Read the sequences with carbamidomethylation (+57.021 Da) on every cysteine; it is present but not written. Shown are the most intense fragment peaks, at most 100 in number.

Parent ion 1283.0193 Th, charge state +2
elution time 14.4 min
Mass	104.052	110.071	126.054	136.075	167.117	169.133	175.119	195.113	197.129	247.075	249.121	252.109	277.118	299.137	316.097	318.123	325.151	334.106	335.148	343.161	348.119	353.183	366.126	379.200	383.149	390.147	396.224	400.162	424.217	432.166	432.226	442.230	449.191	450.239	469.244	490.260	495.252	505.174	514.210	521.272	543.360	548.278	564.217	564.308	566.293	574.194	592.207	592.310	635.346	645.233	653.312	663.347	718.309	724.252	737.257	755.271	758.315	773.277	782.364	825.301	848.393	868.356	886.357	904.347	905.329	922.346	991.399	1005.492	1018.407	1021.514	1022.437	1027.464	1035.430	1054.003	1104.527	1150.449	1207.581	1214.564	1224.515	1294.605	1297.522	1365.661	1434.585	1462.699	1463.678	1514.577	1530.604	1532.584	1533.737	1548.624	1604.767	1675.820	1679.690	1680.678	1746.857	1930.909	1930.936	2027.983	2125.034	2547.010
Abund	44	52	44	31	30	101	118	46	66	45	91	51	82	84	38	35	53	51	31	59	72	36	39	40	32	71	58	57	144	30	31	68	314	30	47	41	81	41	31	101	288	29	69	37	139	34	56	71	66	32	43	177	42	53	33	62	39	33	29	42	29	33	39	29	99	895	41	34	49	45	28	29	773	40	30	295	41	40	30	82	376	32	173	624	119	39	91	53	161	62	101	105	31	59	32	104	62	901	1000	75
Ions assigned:
- y1, 175.119
- y2, 335.148
- y3, 449.191
- y4, 564.217
- y5, 724.252
- y6, 825.301
- y7, 922.346
- y8, 1035.430
- y9, 1150.449
- y10, 1297.522
- y11, 1434.585
- y12, 1548.624
- b2, 277.118
- b6, 773.277
- b7, 886.357
- b12, 1530.604
- y2-NH3, 318.123
- y3-NH3, 432.166
- y7-H2O, 904.347
- y7-NH3, 905.329
- y8-NH3, 1018.407
- b3-H2O, 390.147
- b4-H2O, 505.174
- b5-H2O, 592.207
- b6-H2O, 755.271
- b7-H2O, 868.356
- a2, 249.121
- int MDS-H2O, 316.097
- int MDS, 334.106
- int DSY-H2O, 348.119
- int DSY, 366.126
- int MNH, 383.149
- int HFD, 400.162
- Imm-M, 104.052
- Imm-H, 110.071
- Imm-Y, 136.075
Peptide call: EFMDSYLMNHFDLPTCDNCR, probability 99%
Chemical formula: C108H157N29O36S4; Calculated monoisotopic mass: 2564.0229 Da; Precursor mass error: +0.5 ppm; Observed mass: 2564.024 Da; Order not fixed by the main ion series: E1-F2, M3-Y6

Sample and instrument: Protein cleavage by trypsin. Instrument: Orbitrap Fusion Lumos.